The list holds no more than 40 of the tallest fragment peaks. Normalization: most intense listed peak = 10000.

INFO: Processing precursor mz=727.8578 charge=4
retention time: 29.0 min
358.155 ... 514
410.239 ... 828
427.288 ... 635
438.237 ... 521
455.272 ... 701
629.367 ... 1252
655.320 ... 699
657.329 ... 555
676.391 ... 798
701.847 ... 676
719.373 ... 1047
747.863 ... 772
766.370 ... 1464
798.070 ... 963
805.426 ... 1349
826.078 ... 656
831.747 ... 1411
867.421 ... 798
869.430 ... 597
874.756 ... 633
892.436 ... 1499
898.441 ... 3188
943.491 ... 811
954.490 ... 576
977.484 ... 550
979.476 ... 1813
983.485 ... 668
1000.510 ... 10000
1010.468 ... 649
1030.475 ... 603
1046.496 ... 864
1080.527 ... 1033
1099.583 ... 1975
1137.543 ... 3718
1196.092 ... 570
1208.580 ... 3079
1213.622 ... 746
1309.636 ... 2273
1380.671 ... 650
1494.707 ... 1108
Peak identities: 358.16 (int(GHY)) | 655.32 (y11^2+) | 676.39 (y5) | 747.86 (y13^2+) | 798.07 (y21^3+) | 805.43 (y6) | 831.75 (y22^3+) | 874.76 (y23^3+) | 898.44 (y24^3+) | 979.48 (y7) | 983.49 (b10-18) | 1080.53 (y8) | 1137.54 (y9) | 1208.58 (y10) | 1309.64 (y11) | 1380.67 (y12) | 1494.71 (y13)
Proposed peptide: SQAETGEIKGHYLNATAGTC[Propionamide]EEMIKR, uncertain / SQAETGEIKGHYLNATAGTC[Propionamide]EEMLKR, uncertain

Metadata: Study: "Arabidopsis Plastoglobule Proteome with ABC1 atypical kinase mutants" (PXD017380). The material is from Arabidopsis thaliana. Digest: trypsin. Spectra were acquired on Q Exactive.